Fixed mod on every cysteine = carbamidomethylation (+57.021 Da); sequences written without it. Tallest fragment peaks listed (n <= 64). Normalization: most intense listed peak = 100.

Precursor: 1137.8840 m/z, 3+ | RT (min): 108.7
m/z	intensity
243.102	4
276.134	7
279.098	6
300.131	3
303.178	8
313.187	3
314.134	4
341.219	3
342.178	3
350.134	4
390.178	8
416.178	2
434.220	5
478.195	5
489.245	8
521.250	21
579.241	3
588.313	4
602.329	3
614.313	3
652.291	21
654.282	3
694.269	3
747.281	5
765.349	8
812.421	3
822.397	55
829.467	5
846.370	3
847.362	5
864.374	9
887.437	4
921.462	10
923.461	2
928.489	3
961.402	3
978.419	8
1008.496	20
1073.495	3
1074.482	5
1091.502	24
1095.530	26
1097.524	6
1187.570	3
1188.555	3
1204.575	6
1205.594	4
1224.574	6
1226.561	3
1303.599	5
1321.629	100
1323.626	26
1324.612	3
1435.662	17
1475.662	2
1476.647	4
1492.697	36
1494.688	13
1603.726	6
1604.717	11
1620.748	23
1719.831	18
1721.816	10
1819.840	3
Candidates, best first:
- YDAQTDAVNIIFQNVVQGNPESSVGLMSMAGR: 99%
PTMs: none
Elemental formula: C145H231N41O50S2
Monoisotopic mass: 3410.6235 Da
Precursor error: +2.0 ppm
Intensity explained: 79%
Organism: Sordaria macrospora
Order not fixed by the main ion series: Y1-D2, A7-V8, F12-V15, G25-L26, A30-R32
Ions assigned:
243.102	4	?
276.134	7	internal FQ
279.098	6	b2
300.131	3	internal QGN
303.178	8	y3
313.187	3	internal NVV
314.134	4	internal PES
341.219	3	internal NII
342.178	3	internal QNV
350.134	4	b3
390.178	8	internal FQN
416.178	2	internal DAQT
434.220	5	y4
478.195	5	b4
489.245	8	internal FQNV
521.250	21	y5
579.241	3	b5
588.313	4	?
602.329	3	?
614.313	3	?
652.291	21	y6
654.282	3	?
694.269	3	b6
747.281	5	?
765.349	8	?
812.421	3	?
822.397	55	y8
829.467	5	?
846.370	3	b8-H2O
847.362	5	?
864.374	9	b8
887.437	4	?
921.462	10	y9
923.461	2	?
928.489	3	?
961.402	3	?
978.419	8	b9
1008.496	20	y10
1073.495	3	b10-H2O
1074.482	5	b10-NH3
1091.502	24	b10
1095.530	26	y11
1097.524	6	?
1187.570	3	b11-NH3
1188.555	3	?
1204.575	6	b11
1205.594	4	?
1224.574	6	y12
1226.561	3	?
1303.599	5	?
1321.629	100	y13
1323.626	26	?
1324.612	3	?
1435.662	17	y14
1475.662	2	y15-NH3
1476.647	4	?
1492.697	36	y15
1494.688	13	?
1603.726	6	y16-NH3
1604.717	11	y16-NH3 M+1
1620.748	23	y16
1719.831	18	y17
1721.816	10	?
1819.840	3	?

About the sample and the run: The sample originates from Sordaria macrospora. Protease for the digest: trypsin.